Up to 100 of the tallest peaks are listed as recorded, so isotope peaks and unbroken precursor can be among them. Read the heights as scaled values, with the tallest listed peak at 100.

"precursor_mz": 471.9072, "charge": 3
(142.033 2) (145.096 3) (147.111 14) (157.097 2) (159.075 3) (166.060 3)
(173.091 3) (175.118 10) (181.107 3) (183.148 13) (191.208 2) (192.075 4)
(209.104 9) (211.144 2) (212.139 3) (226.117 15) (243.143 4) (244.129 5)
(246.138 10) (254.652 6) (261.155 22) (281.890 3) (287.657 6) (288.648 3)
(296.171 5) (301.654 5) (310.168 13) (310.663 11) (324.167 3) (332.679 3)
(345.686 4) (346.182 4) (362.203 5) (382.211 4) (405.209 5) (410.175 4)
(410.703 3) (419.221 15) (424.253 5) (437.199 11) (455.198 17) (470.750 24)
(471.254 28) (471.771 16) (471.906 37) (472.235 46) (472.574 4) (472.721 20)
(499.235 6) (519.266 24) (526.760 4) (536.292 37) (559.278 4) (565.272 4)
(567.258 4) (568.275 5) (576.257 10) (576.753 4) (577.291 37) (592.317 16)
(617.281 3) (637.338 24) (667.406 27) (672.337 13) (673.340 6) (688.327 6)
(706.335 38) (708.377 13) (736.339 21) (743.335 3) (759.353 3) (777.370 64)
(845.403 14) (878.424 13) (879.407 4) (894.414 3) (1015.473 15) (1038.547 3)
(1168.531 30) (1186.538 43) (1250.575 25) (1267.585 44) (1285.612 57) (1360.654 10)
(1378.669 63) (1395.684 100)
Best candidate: KVGNHTAEGTGTNK
Certainty: 99%
Lower-ranked matches: none close
Elemental formula: C57H96N20O22; Error: -0.7 ppm; Bonds covered: 12 of 13; Source protein: Double-stranded RNA-binding protein Staufen homolog 1 (STAU1, O95793); Location: 324-337; Species: Homo sapiens; Specificity: one end was not made by the enzyme; Residues the ladder does not order: G9-T10
Interpreted peaks:
* 147.11 = y1
* 261.16 = y2
* 362.20 = y3
* 419.22 = y4
* 577.29 = y6
* 706.34 = y7
* 777.37 = y8
* 878.42 = y9
* 1015.47 = y10
* 565.27 = y11++
* 1186.54 = y12
* 1285.61 = y13
* 536.29 = b5
* 637.34 = b6
* 708.38 = b7
* 526.76 = b11++
* 1267.59 = b13
* 243.14 = y2-H2O
* 244.13 = y2-NH3
* 173.09 = y3-NH3++
* 559.28 = y6-H2O
* 688.33 = y7-H2O
* 759.35 = y8-H2O
* 499.24 = y10-H2O++
* 1168.53 = y12-H2O
* 211.14 = b2-NH3
* 382.21 = b4-NH3
* 519.27 = b5-NH3
* 310.17 = b6-H2O++
* 310.66 = b6-NH3++
* 345.69 = b7-H2O++
* 346.18 = b7-NH3++
* 410.70 = b8-NH3++
* 568.28 = b12-H2O++
* 1250.58 = b13-NH3
* 471.91 = parent+++
* 157.10 = VG internal
* 159.08 = GT internal
* 410.18 = GNHT internal
* 472.24 = parent+++ M+1
* 472.57 = parent+++ M+2

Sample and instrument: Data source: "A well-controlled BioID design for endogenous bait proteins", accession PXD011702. The specimen is from Homo sapiens. HCT116 cells, doxorubicin 1 µM and biotin 50 µM for 24 h, RIPA lysis, streptavidin bead enrichment of biotinylated proteins, on-bead trypsin digestion, label-free LC-MS/MS on Q Exactive (HCD). Recorded for this sample: strain: HCT116; material: cells; treatment: doxorubicin and biotin; dose: doxorubicin 1 µM; biotin 50 µM; time: 24 h; medium: McCoy's 5A with dialyzed FBS; extract: streptavidin enrichment of biotinylated proteins. The digest was prepared with trypsin. The mass spectrometer was Q Exactive. Processing: isotope clusters collapsed and converted to charge 1; other peaks left as measured.